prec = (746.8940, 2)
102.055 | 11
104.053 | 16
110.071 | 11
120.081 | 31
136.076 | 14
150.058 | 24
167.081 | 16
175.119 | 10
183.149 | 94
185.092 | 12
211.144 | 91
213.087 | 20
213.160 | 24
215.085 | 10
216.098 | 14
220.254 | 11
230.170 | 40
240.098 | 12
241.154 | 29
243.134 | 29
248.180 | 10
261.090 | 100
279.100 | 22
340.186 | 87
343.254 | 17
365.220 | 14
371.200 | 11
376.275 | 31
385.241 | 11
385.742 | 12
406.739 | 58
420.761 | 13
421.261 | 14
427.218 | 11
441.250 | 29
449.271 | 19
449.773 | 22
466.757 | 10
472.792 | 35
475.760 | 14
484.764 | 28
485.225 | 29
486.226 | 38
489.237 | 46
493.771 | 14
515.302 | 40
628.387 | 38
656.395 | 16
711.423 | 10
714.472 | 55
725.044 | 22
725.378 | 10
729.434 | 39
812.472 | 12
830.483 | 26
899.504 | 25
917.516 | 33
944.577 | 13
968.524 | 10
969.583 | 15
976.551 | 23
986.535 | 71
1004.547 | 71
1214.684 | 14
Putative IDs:
1. [TMT6plex]-LGDLTTSSPLEM: 99%
Modifications: a TMT 6/10/11-plex tag on the N-terminus
Intensity explained: 44%
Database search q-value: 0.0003
Organism: Oceanidesulfovibrio marinus
Measured neutral mass: 1491.773 Da
Termini: one end was not made by the enzyme
Stretches of unproven order: G2-D3, P9-L10
Assignments: 102.06 immonium E | 104.05 immonium M | 150.06 y1+ | 230.17 cleaved tag | 261.09 y2-H2O+ | 279.10 y2+ | 340.19 int(PLE) | 343.25 b1+ | 427.22 int(SPLE) | 489.24 y4+ | 515.30 b3+ | 628.39 b4+ | 711.42 b5-H2O+ | 729.43 b5+ | 812.47 b6-H2O+ | 830.48 b6+ | 899.50 b7-H2O+ | 917.52 b7+ | 976.55 a8+ | 986.54 b8-H2O+ | 1004.55 b8+ | 1214.68 b10+

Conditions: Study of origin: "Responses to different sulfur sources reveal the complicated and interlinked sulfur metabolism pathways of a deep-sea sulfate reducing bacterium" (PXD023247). The sample was sourced from Oceanidesulfovibrio marinus. Sample details: run type: fraction series; strain: CS1; material: cells. enzyme=trypsin. Recorded with HCD fragmentation (instrument: Q Exactive Plus).